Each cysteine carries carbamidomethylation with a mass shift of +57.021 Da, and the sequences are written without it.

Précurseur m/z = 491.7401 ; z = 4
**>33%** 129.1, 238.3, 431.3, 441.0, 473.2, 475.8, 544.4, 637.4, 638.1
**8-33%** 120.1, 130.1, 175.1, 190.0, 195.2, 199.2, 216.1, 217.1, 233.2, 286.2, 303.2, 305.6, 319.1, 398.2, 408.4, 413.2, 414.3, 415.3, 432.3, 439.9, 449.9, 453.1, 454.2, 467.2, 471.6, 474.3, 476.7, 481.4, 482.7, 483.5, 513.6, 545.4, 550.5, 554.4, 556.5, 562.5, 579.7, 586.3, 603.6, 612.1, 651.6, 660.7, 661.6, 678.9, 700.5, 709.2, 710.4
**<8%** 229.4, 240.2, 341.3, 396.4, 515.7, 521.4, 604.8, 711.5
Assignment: SKEEQEKVEADM[+15.9949]IQQR
Match confidence: 99%
Modifications: oxidation on M12; Formula: C79H134N24O32S; Calculated mass: 1962.9317 Da; Error: -0.2 ppm; Explained intensity: 25%; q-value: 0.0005; Taxon: Homo sapiens; Residues the ladder does not order: S1-K2, E3-D11
Matched peaks: 175.1 = y1, 199.2 = b2-NH3, 216.1 = b2, 286.2 = y2-NH3, 303.2 = y2, 414.3 = y3-NH3, 415.3 = y3-NH3 isotope, 431.3 = y3, 432.3 = y3 isotope, 544.4 = y4, 545.4 = y4 isotope, 637.4 = b11++

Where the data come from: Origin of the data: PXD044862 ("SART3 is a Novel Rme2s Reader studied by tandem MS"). Sample organism: Homo sapiens. Experimental condition: strain: HEK293T; material: cells; extract: GFP-Trap immunoprecipitation. The proteins had been digested by trypsin. The peptide ions were fragmented by HCD; the mass spectrometer was Orbitrap Fusion. Fragment tolerance: 0.5 m/z.